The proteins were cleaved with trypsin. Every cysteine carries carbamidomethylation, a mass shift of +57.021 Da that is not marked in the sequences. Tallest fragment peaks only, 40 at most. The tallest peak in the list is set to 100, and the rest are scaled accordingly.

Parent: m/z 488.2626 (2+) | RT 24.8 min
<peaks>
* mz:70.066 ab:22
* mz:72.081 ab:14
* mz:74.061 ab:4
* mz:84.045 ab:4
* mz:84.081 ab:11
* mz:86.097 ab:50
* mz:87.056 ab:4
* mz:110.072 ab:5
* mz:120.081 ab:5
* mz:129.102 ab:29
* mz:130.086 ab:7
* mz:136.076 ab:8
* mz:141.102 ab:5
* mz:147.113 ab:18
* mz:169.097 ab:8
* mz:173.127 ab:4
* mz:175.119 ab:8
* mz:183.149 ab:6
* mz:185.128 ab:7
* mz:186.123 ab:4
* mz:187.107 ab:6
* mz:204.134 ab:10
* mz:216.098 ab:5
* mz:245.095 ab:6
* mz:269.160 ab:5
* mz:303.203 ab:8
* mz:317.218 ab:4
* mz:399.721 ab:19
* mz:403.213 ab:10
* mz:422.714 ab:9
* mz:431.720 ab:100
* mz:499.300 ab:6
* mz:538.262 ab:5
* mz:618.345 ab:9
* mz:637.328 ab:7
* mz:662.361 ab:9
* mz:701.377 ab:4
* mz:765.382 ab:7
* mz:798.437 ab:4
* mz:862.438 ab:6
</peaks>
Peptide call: IPM(ox)TAEGLK [0.98]
Mods: oxidation on M3
Elemental formula: C42H74N10O14S
Calculated mass: 974.5107 Da
Mass error: -0.0 ppm
Intensity explained: 69%
Bond coverage: 5 of 8
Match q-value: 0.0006
Observed mass: 974.511 Da
Order taken from the database: T4-E6, G7-L8
What each peak is: immonium P = 70.066, immonium T = 74.061, immonium E-18 = 84.045, immonium K-17 = 84.081, immonium L/I = 86.097, y1-18 = 129.102, y1-17 = 130.086, y1 = 147.113, a2 = 183.149, internal-PM(ox) = 245.095, y3 = 317.218, y8-64^2 = 399.721, y8-18^2 = 422.714, y8^2 = 431.720, y6 = 618.345, y7-64 = 701.377, y7 = 765.382, y8-64 = 798.437, y8 = 862.438